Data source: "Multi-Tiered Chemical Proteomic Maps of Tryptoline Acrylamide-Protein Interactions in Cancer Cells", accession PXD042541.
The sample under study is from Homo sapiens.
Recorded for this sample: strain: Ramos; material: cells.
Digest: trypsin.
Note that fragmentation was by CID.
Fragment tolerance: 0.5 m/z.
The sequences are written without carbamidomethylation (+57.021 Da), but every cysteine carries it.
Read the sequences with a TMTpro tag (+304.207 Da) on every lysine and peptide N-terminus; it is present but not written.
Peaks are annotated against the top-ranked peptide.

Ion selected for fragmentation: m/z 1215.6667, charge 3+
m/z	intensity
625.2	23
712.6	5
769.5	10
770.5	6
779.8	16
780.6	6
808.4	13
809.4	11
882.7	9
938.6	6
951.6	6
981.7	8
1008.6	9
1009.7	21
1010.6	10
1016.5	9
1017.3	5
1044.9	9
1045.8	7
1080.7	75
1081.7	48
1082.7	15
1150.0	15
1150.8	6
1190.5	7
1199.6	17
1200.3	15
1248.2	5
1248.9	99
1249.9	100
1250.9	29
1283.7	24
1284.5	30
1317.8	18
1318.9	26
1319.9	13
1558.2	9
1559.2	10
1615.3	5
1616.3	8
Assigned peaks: 712.6 [y4]; 769.5 [y5 +G]; 882.7 [y6 +L]; 981.7 [y7 +V]; 1248.9 [y10 +PGL]; 625.2 [y10++]; 1558.2 [y13 +PLV]; 779.8 [y13++]; 1615.3 [y14 +G]; 808.4 [y14++]; 1318.9 [y25++]; 938.6 [b7]; 1009.7 [b8 +A]; 1080.7 [b9 +A]; 1016.5 [b19++]; 1044.9 [b20++ +G]; 1150.0 [b22++ +PL]; 770.5 [y5 13C]; 1010.6 [b8 13C]; 1081.7 [b9 13C]; 1559.2 [y13 13C]
Putative peptide: STSASAEAAPDGPALEEAAGPLVPGLVLGGFGK
Assignment confidence: strong
Calculated mass: 3643.9594 Da; Precursor mass error: +5.2 ppm; Cleavages seen: 11 of 32; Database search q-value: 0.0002; Protein: ATP-dependent RNA helicase DDX51 (DDX51, Q8N8A6); Location: 136-168; Protein's organism: Homo sapiens; Neutral mass: 3643.978 Da; Stretches of unproven order: S1-E7, P10-A19, P21-L22, P24-L26, G30-K33